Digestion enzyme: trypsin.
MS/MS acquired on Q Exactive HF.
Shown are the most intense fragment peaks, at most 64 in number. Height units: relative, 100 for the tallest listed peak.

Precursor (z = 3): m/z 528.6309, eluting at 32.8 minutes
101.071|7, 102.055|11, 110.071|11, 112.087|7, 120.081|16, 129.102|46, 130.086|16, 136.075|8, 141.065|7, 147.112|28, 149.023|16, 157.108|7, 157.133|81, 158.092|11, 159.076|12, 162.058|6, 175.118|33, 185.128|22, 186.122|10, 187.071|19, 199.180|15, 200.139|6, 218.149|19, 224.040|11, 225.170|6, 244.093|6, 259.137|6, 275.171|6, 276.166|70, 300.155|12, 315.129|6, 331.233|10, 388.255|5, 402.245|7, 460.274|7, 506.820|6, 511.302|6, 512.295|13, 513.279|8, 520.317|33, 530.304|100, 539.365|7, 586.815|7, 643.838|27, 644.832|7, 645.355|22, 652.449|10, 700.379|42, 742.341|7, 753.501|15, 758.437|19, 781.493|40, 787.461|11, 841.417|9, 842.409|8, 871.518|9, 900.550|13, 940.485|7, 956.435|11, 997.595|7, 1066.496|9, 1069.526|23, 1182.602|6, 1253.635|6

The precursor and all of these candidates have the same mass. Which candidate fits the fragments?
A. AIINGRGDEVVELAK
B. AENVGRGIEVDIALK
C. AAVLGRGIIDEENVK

The answer is A. b and y ions matched in the spectrum: 10 for A, 7 for B and 2 for C.

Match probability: 99%
Fragment matches:
- y1 +K, 147.112
- y2 +A, 218.149
- y3 +L, 331.233
- y4 +E, 460.274
- y7 +EVV, 787.461
- y11²⁺, 586.815
- y12²⁺ +N, 643.838
- y13²⁺ +I, 700.379
- b2 +AI, 185.128
- b12, 1253.635
- y1-H2O, 129.102
- y1-NH3, 130.086
- y2-H2O, 200.139
- a2, 157.133
- imm E, 102.055
- imm R-NH3, 112.087
Further peaks fit a co-eluting peptide: RLLGVLETR/2 at m/z 528.83, with y1 175.118, y2 276.166, b5 539.365, b6 652.449, b7 781.493, y8 900.550